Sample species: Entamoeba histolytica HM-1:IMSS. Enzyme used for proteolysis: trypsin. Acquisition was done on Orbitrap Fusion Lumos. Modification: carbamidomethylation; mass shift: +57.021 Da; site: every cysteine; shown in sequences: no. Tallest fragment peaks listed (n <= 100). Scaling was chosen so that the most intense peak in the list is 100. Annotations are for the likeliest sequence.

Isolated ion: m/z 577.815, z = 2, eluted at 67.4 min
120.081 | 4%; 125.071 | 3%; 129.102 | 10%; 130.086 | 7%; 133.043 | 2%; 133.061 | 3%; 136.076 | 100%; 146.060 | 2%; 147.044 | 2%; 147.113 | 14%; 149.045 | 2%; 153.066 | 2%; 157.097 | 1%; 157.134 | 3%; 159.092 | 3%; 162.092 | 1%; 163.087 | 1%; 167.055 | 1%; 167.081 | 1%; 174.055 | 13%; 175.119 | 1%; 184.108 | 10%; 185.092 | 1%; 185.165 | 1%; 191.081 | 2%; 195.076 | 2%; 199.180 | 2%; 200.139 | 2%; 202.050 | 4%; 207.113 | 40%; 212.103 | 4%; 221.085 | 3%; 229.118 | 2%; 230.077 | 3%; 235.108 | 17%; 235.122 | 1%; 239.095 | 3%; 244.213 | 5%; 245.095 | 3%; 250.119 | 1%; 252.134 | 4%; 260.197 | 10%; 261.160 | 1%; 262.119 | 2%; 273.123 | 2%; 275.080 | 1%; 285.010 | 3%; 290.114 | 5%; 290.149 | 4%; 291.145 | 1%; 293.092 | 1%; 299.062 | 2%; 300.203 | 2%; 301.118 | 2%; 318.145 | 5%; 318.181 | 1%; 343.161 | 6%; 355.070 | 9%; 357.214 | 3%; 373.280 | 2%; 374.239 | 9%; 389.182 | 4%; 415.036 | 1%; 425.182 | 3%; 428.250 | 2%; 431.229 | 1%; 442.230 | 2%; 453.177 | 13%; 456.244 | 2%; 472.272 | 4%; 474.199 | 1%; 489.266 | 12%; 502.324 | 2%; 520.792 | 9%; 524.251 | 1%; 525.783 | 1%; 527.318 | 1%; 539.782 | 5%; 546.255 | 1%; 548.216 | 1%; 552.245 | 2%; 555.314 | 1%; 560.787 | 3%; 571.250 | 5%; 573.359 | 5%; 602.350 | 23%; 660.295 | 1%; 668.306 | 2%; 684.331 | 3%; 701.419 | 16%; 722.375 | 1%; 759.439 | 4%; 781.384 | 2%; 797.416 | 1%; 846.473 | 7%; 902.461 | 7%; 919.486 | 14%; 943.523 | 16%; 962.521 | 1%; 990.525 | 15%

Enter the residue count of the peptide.
Its length is 10 residues.

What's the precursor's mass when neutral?
The m/z less the proton mass (1.00728), all multiplied by 2, is 1153.615 Da.

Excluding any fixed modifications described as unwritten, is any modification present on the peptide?
No, none.

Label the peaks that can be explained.
y1-H2O (129.102) | y1-NH3 (130.086) | y1 (147.113) | W immonium (159.092) | a2 (184.108) | b2-NH3 (195.076) | b2 (212.103) | y2 (260.197) | b3-H2O (291.145) | y3 (373.280) | y4 (502.324) | y9^2+ (520.792) | y5 (573.359) | y6 (759.439) | y7 (846.473) | y8 (943.523)

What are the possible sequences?
NPPSWAEIIK
P(correct): 99%

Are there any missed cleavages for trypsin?
Missed cleavages: none.

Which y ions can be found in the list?
y1, y2, y3, y4, y5, y6, y7, y8 and y9.